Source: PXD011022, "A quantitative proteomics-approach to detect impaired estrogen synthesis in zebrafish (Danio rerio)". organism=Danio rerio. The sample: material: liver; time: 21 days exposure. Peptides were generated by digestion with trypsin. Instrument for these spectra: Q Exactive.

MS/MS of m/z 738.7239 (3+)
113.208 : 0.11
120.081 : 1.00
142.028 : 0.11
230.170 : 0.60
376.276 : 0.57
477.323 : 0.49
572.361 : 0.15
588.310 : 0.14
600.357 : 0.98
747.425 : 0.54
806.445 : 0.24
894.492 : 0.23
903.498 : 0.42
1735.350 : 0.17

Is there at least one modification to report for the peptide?
Yes. To report: a TMT 6/10/11-plex tag on the N-terminus and a TMT 6/10/11-plex tag on K15.

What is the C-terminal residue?
K (lysine).

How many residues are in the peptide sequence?
Residues: 15.

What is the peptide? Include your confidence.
{"[TMT6plex]-IQEFFTQSTPAEETK[TMT6plex]": "secure, 99%"}

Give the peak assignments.
120.081 -> immonium F, 600.357 -> b(3), 230.170 -> tag ion, 376.276 -> y(1), 747.425 -> b(4), 477.323 -> y(2), 903.498 -> y(6), 806.445 -> y(5), 894.492 -> b(5), 572.361 -> a(3)

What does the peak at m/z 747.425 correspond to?
Peak at m/z 747.425, assigned b(4): the first 4 residues (IQEF), charge 1+.

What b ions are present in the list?
b3, b4 and b5.

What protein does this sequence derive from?
Si:ch73-55i23.1 (si:ch73-55i23.1, A0A0R4IGS2), residues 259 to 273.

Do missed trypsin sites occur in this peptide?
Missed sites: 0.